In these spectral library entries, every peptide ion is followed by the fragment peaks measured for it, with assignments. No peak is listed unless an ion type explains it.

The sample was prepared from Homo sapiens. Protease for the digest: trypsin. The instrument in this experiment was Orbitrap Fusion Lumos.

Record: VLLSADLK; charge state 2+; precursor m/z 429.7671
129.1018 63.8 y(1)-H2O;
130.0859 24.6 y(1)-NH3;
147.1122 49.6 y(1);
185.1643 100.0 a(2);
213.1590 41.0 b(2);
260.1963 41.5 y(2);
375.2234 16.6 y(3);
387.1861 28.1 int LSAD;
446.2643 11.8 y(4);
533.2991 32.6 y(5);
646.3755 85.9 y(6);
759.4637 25.3 y(7)
Posterior probability: 99%

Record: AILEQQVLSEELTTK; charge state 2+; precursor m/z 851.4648
157.1330 83.7 a(2);
185.1280 59.5 b(2);
248.1604 16.9 y(2);
298.2115 26.6 b(3);
349.2096 32.5 y(3);
371.1927 30.5 int LEQ;
462.2926 22.0 y(4);
629.3424 16.0 y(11)-H2O++;
629.8448 22.1 y(11)-H2O++ M+1;
683.3738 18.0 b(6);
720.3743 23.6 y(6);
807.4054 77.3 y(7);
920.4923 100.0 y(8);
1019.5602 61.3 y(9);
1130.5922 21.4 y(10)-NH3;
1147.6171 45.0 y(10);
1275.6766 38.4 y(11);
1404.7075 32.7 y(12)
Posterior probability: 99%

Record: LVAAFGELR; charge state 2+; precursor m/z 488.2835
120.0805 36.7 imm. F;
143.1177 2.2 int VA-CO;
171.1127 4.3 int VA;
175.1187 13.1 y(1);
177.1022 4.5 int FG-CO;
185.1647 56.4 a(2);
205.0971 6.2 int FG;
213.1598 24.3 b(2);
242.1507 2.2 int VAA;
271.1765 2.6 y(2)-NH3;
284.1972 10.5 b(3);
288.2032 10.6 y(2);
311.1720 2.6 y(5)++;
355.2340 1.5 b(4);
474.2679 12.1 y(4);
604.3099 2.1 y(5)-NH3;
621.3357 22.2 y(5);
692.3727 28.4 y(6);
746.3884 1.9 y(7)-NH3;
763.4097 100.0 y(7);
862.4767 13.2 y(8)
Posterior probability: 99%

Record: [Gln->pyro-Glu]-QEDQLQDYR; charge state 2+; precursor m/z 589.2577
136.0751 31.8 imm. Y;
158.0907 11.5 y(1)-NH3;
175.1186 59.5 y(1);
213.0862 16.1 a(2);
241.0818 26.4 b(2);
338.1821 100.0 y(2);
356.1089 37.9 b(3);
373.1339 32.7 int EDQ;
453.2089 57.3 y(3);
456.1758 13.9 a(4);
484.1657 39.5 b(4);
564.2366 17.9 y(4)-NH3;
581.2670 88.0 y(4);
694.3511 65.9 y(5)
Posterior probability: 99%